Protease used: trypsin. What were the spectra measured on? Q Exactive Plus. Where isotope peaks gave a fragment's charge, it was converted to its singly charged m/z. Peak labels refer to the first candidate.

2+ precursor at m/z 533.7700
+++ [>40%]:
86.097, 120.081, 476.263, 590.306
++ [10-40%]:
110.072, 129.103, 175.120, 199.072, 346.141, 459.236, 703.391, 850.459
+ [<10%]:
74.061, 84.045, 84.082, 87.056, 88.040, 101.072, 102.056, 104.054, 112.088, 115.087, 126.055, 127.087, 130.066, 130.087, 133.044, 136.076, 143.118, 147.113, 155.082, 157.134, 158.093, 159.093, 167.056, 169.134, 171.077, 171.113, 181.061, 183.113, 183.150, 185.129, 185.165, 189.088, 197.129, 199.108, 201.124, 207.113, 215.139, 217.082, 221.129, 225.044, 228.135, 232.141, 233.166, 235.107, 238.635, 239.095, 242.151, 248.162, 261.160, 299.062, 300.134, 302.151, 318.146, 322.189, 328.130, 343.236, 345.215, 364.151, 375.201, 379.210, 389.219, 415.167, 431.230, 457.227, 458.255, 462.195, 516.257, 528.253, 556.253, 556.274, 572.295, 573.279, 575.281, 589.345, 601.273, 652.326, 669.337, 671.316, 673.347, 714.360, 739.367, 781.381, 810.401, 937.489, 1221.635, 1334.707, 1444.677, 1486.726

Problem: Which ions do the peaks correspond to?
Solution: {"84.045": "imm. E-18", "86.097": "imm. L/I", "87.056": "imm. N", "102.056": "a1", "112.088": "imm. R-17", "120.081": "imm. F", "127.087": "int(PG-28)", "155.082": "int(PG)", "158.093": "y1-17", "175.120": "y1", "189.088": "a2", "199.072": "b2-18", "207.113": "int(SF-28)", "217.082": "b2", "228.135": "int(LN)", "233.166": "int(FL-28)", "235.107": "int(SF)", "238.635": "y4^2", "261.160": "int(FL)", "302.151": "int(PGF)", "322.189": "y2", "346.141": "b3-18", "364.151": "b3", "375.201": "int(FLN)", "379.210": "y3", "458.255": "y4-18", "459.236": "y4-17", "476.263": "y4", "573.279": "y5-17", "590.306": "y5", "703.391": "y6", "850.459": "y7", "937.489": "y8"}

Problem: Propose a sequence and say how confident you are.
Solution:
#1 ESFLNPGFR, 0.99

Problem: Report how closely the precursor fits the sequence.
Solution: Taking 533.7694 as the calculated m/z, the error equals +1.0 ppm.

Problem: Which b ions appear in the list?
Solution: b2 and b3.

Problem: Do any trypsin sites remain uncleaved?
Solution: Missed cleavages: none.